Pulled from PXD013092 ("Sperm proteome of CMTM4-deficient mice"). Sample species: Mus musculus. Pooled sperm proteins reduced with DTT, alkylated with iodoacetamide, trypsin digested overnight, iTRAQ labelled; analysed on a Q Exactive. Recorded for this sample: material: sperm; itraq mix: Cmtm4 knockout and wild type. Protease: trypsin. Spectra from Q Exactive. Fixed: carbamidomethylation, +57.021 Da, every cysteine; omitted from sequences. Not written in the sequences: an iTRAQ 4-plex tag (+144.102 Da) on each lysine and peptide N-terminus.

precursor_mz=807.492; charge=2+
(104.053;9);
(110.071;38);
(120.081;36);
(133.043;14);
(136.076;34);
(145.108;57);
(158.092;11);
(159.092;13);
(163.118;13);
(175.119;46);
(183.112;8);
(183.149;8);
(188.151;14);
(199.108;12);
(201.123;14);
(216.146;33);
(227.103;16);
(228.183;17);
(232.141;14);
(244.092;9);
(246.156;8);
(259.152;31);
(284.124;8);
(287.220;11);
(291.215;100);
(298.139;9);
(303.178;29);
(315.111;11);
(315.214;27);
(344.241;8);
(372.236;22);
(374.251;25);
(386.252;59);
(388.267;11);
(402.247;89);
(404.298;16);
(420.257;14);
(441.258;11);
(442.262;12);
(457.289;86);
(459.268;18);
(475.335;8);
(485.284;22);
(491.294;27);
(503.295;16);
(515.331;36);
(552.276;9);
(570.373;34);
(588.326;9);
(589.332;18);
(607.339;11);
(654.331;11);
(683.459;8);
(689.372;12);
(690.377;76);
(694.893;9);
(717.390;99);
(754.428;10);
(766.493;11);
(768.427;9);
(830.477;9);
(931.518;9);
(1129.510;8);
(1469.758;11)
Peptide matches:
* AVAALLTIPEAEK, probability 0.99
Modified residues: only the fixed ones | Intensity explained: 49% | Backbone bonds with an ion: 11 of 12 | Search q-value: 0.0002 | From protein: Cullin-associated NEDD8-dissociated protein 1 (Cand1, Q6ZQ38) | Position in protein: 1179-1191 | Organism: Mus musculus | Neutral mass: 1612.969 Da | Order taken from the database: P9-E10
Explained peaks: 291.215 -> y1+, 420.257 -> y2+, 491.294 -> y3+, 717.390 -> y5+, 830.477 -> y6+, 931.518 -> y7+, 216.146 -> b1+, 315.214 -> b2+, 386.252 -> b3+, 457.289 -> b4+, 570.373 -> b5+, 683.459 -> b6+, 402.247 -> y2-H2O+, 766.493 -> b7-H2O+, 188.151 -> a1+, 287.220 -> a2+, 199.108 -> internal PE-CO, 227.103 -> internal PE, 298.139 -> internal PEA, 145.108 -> cleaved tag